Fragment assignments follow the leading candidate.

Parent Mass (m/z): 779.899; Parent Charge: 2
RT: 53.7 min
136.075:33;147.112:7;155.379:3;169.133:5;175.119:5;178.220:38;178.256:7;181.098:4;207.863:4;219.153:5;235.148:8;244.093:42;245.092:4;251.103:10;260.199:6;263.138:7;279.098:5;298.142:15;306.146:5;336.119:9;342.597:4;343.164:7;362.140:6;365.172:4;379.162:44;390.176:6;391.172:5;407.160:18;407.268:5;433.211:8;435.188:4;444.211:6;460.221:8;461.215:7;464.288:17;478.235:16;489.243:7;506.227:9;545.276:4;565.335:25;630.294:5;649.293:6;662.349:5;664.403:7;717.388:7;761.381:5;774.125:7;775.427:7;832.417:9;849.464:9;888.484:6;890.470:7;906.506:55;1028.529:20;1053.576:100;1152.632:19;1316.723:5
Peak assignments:
ion	m/z
y10	1053.576
y9	906.506
a4	379.162
b3	244.093
imm(Y)	136.075
y5	565.335
y11	1152.632
b4	407.160
y4	464.288
int DY-28	251.103
int GDY	336.119
b5	506.227
y6	664.403
y1	147.112
int YV	263.138
int FGAN	390.176
y2	260.199
y9-18	888.484
int TGF	306.146
int DY	279.098
y3	407.268
int GDYV	435.188
Proposed sequence: AGDYVFGANVTGFLK
Posterior probability: 0.99
Runners-up: none
Modified residues: none
Chemical formula: C73H107N17O21
Theoretical neutral mass: 1557.7827 Da
Backbone bonds with an ion: 10 of 14
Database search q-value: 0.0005
Precursor neutral mass: 1557.783 Da
Order taken from the database: A1-D3, G7-N9

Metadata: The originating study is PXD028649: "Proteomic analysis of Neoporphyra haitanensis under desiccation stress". The origin of the sample is Pyropia haitanensis. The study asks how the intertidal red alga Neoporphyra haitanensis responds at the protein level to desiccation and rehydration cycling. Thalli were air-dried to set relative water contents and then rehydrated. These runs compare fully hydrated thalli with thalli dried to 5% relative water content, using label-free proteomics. Sample details: material: thalli; treatment: desiccation to 5% relative water content. The protease used was trypsin. Peptides were fragmented with HCD and the spectra were recorded on Orbitrap Fusion Lumos.